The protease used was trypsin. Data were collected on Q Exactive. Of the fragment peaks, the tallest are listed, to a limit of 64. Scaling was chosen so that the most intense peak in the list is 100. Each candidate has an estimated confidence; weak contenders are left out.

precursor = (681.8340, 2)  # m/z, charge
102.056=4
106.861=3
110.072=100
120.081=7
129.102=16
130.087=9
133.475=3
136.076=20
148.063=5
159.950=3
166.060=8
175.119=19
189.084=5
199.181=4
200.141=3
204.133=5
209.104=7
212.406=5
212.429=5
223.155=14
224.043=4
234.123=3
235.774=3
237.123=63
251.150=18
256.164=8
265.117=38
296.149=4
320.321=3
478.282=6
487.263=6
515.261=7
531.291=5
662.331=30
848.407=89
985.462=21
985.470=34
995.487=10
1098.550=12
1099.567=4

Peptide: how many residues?
The peptide is 10 residues long.

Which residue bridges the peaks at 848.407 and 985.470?
Subtraction gives 137.063, which matches the residue mass of histidine (H) (137.059).

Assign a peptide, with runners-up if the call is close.
1) TYLHWMENIR (confident, 99%)

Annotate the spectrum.
Imm-E	102.056
Imm-H	110.072
Imm-Y	136.076
y1	175.119
internal LH-CO	223.155
a2	237.123
internal LH	251.150
b2	265.117
a4	487.263
b4	515.261
y4	531.291
y5	662.331
y6	848.407
y7	985.470
y8	1098.550

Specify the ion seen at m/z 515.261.
The identity of the m/z 515.261 peak is b4: the first 4 residues (TYLH), charge 1+.

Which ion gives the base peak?
What appears at m/z 110.072 is Imm-H, namely the immonium ion of histidine.

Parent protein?
Valine--tRNA ligase (valS, Q05873), residues 395 to 404.